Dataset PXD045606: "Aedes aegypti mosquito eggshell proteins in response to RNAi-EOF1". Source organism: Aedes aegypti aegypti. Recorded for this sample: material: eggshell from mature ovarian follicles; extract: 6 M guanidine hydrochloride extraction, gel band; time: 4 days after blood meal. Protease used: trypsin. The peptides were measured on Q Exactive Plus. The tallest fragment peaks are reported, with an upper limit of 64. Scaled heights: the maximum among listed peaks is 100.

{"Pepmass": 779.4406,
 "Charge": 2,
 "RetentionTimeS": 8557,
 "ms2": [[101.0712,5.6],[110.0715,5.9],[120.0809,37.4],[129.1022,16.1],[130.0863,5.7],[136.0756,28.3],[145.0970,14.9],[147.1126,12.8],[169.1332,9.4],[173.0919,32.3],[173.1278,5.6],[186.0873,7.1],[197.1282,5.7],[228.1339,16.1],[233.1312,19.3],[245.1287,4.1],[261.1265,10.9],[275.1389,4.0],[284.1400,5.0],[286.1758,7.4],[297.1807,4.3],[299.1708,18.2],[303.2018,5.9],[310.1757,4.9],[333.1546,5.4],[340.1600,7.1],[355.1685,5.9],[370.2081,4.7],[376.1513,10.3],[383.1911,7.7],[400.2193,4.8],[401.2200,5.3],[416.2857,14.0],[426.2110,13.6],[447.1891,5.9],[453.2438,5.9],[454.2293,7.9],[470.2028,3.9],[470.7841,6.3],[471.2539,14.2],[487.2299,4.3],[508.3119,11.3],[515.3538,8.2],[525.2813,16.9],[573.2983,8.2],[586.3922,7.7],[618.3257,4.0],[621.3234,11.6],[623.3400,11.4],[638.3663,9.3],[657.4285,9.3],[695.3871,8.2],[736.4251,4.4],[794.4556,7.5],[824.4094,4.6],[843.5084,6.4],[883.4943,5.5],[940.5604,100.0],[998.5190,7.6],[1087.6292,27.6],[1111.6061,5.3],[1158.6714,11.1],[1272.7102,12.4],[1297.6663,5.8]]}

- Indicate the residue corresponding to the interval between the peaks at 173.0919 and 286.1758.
  That is a gap of 113.0839, so it matches leucine or isoleucine (L/I) (residue mass 113.0841).

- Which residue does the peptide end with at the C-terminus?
  Lysine (K)

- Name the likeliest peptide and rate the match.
  #1 TALNAFPWAAVLGVK, probability 99%

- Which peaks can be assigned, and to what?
  y(1) (147.1126); y(3) (303.2018); y(4) (416.2857); y(5) (515.3538); y(6) (586.3922); y(7) (657.4285); y(8) (843.5084); y(9) (940.5604); y(9)(2+) (470.7841); y(10) (1087.6292); y(11) (1158.6714); y(12) (1272.7102); b(2) (173.0919); b(3) (286.1758); b(4) (400.2193); b(5) (471.2539); b(6) (618.3257); y(1)-H2O (129.1022); y(1)-NH3 (130.0863); b(4)-NH3 (383.1911); b(5)-H2O (453.2438); b(5)-NH3 (454.2293); a(2) (145.0970); NA internal (186.0873); LN internal (228.1339); FP internal (245.1287); PW internal (284.1400); ALN internal (299.1708); NAF internal (333.1546); ALNA internal (370.2081); PWAA internal (426.2110); PWAAV internal (525.2813); PWAAVL internal (638.3663); imm(F) (120.0809)